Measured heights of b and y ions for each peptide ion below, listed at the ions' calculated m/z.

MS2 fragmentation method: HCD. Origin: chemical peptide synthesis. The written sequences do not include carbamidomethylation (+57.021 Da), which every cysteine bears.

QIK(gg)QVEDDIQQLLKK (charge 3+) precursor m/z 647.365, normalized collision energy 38
147.11|68 <y1+>
242.15|51 <b2+>
242.65|3 <b3++>
275.21|95 <y2+>
379.25|6 <y6++>
388.29|59 <y3+>
420.73|3 <b6++>
435.79|20 <y7++>
478.25|10 <b7++>
484.29|41 <b3+>
493.31|13 <y8++>
501.38|58 <y4+>
550.82|11 <y9++>
615.34|14 <y10++>
629.43|62 <y5+>
664.87|21 <y11++>
728.90|6 <y12++>
757.49|100 <y6+>
840.46|8 <b6+>
870.58|34 <y7+>
955.48|9 <b7+>
985.60|23 <y8+>
1070.51|6 <b8+>
1100.63|46 <y9+>
1229.67|29 <y10+>
1328.74|13 <y11+>

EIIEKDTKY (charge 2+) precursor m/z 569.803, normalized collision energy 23
182.08|33 <y1+>
243.13|67 <b2+>
411.22|100 <y3+>
448.74|50 <y7++>
479.27|50 <b8++>
505.28|17 <y8++>
654.35|33 <y5+>
728.38|100 <b6+>
783.39|50 <y6+>
896.47|100 <y7+>
957.53|17 <b8+>

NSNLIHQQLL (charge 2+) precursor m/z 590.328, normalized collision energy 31
132.10|41 <y1+>
202.08|100 <b2+>
245.19|46 <y2+>
316.13|42 <b3+>
404.21|20 <b7++>
429.21|46 <b4+>
468.24|22 <b8++>
501.30|9 <y4+>
542.29|10 <b5+>
638.36|45 <y5+>
679.35|23 <b6+>
751.45|19 <y6+>
807.41|29 <b7+>
864.53|18 <y7+>
935.47|96 <b8+>
978.57|21 <y8+>
1048.55|10 <b9+>

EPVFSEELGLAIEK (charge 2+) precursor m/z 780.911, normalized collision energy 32
147.11|16 <y1+>
227.10|13 <b2+>
276.16|30 <y2+>
326.17|9 <b3+>
389.24|28 <y3+>
460.28|49 <y4+>
473.24|6 <b4+>
560.27|4 <b5+>
573.36|13 <y5+>
618.33|2 <y11++>
630.38|63 <y6+>
689.31|4 <b6+>
716.39|4 <y13++>
743.47|38 <y7+>
818.36|3 <b7+>
872.51|35 <y8+>
931.44|2 <b8+>
988.46|4 <b9+>
1001.55|43 <y9+>
1088.58|100 <y10+>
1101.55|1 <b10+>
1172.58|2 <b11+>
1235.65|59 <y11+>
1334.72|15 <y12+>

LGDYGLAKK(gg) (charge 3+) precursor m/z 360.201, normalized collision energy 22
171.11|27 <b2+>
261.16|16 <y1+>
286.14|17 <b3+>
287.19|4 <y4++>
315.70|1 <y5++>
389.25|15 <y2+>
397.23|42 <y6++>
449.20|5 <b4+>
454.75|100 <y7++>
460.29|65 <y3+>
506.22|38 <b5+>
573.37|81 <y4+>
619.31|5 <b6+>
630.39|95 <y5+>
690.35|2 <b7+>
793.46|13 <y6+>
908.48|5 <y7+>

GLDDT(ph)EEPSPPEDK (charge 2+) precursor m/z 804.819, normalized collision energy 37
147.11|9 <y1+>
171.11|18 <b2+>
262.14|13 <y2+>
286.14|26 <b3+>
401.17|3 <b4+>
488.24|26 <y4+>
585.29|100 <y5+>
672.32|12 <y6+>
769.37|34 <y7+>
898.42|7 <y8+>
1027.46|4 <y9+>

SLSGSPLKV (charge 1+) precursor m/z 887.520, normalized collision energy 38
201.12|29 <b2+>
246.18|100 <y2+>
288.16|8 <b3+>
345.18|5 <b4+>
359.27|12 <y3+>
432.21|8 <b5+>
456.32|38 <y4+>
529.26|6 <b6+>
543.35|3 <y5+>
642.35|2 <b7+>
687.40|5 <y7+>

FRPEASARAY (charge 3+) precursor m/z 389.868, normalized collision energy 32
182.08|46 <y1+>
201.12|3 <b3++>
253.12|5 <y2+>
265.64|3 <b4++>
301.16|5 <b5++>
304.18|57 <b2+>
401.23|7 <b3+>
409.22|21 <y3+>
458.24|12 <b8++>
480.26|65 <y4+>
510.76|11 <y9++>
530.27|81 <b4+>
567.29|100 <y5+>
601.31|18 <b5+>
638.33|26 <y6+>
688.34|3 <b6+>
767.37|11 <y7+>

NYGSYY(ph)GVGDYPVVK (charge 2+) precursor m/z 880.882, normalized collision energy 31
147.11|20 <y1+>
246.18|23 <y2+>
278.11|64 <b2+>
335.14|25 <b3+>
442.30|100 <y4+>
605.37|75 <y5+>
670.30|9 <y11++>
720.39|9 <y6+>
777.41|98 <y7+>
876.48|14 <y8+>
933.50|72 <y9+>
1176.53|55 <y10+>
1339.60|23 <y11+>
1426.63|10 <y12+>
1483.65|37 <y13+>

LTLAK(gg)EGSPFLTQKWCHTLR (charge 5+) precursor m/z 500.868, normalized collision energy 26
175.12|5 <y1+>
215.14|43 <b2+>
288.20|2 <y2+>
321.20|3 <b5++>
385.72|2 <b6++>
389.25|7 <y3+>
399.26|3 <b4+>
410.55|6 <y9+++>
436.71|5 <y6++>
448.24|6 <y10+++>
497.26|4 <y11+++>
500.76|22 <y7++>
529.61|100 <y12+++>
558.62|10 <y13+++>
564.79|14 <y8++>
577.63|13 <y14+++>
615.31|85 <y9++>
620.65|5 <y15+++>
671.86|75 <y10++>
686.34|8 <y5+>
701.36|17 <y16+++>
725.04|24 <y17+++>
738.38|2 <b18+++>
745.39|33 <y11++>
762.73|2 <y18+++>
793.92|29 <y12++>
865.94|10 <y14++>
872.42|11 <y6+>
930.46|12 <y15++>